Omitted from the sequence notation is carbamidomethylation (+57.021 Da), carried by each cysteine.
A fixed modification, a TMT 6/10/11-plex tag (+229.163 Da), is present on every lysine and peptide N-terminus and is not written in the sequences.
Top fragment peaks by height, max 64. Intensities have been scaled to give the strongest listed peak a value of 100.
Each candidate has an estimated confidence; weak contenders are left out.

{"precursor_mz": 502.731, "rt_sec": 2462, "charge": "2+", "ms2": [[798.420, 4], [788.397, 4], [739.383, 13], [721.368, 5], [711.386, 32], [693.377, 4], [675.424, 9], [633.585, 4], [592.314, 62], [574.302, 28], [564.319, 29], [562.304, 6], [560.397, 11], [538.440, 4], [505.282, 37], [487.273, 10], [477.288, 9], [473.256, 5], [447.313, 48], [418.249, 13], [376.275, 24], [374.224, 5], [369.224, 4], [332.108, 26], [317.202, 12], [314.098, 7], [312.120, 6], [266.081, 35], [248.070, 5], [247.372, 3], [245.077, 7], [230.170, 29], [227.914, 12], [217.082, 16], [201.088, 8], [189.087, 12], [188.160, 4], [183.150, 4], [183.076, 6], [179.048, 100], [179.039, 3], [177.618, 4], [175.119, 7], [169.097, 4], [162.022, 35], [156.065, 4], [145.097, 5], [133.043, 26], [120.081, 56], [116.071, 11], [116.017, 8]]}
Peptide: STSSFSC
Confidence: 99%
Alternatives: none
Modifications: only the fixed ones
Formula: C38[13C]4H66N9[15N]O16S
Calculated mass: 1003.4484 Da
Bond coverage: 6 of 6
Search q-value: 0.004
Cleavage: one end was not made by the enzyme
Order not fixed by the main ion series: none
Peak identities: 120.081 F immonium | 133.043 C(cam) immonium | 179.048 y(1) | 189.087 int TS | 230.170 intact tag | 248.070 y(2)-H2O | 266.081 y(2) | 317.202 b(1) | 418.249 b(2) | 477.288 a(3) | 487.273 b(3)-H2O | 505.282 b(3) | 564.319 a(4) | 574.302 b(4)-H2O | 592.314 b(4) | 711.386 a(5) | 721.368 b(5)-H2O | 739.383 b(5)

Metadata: In terms of species, the sample is from Homo sapiens. For digestion, trypsin was used. Peptide fragmentation: HCD.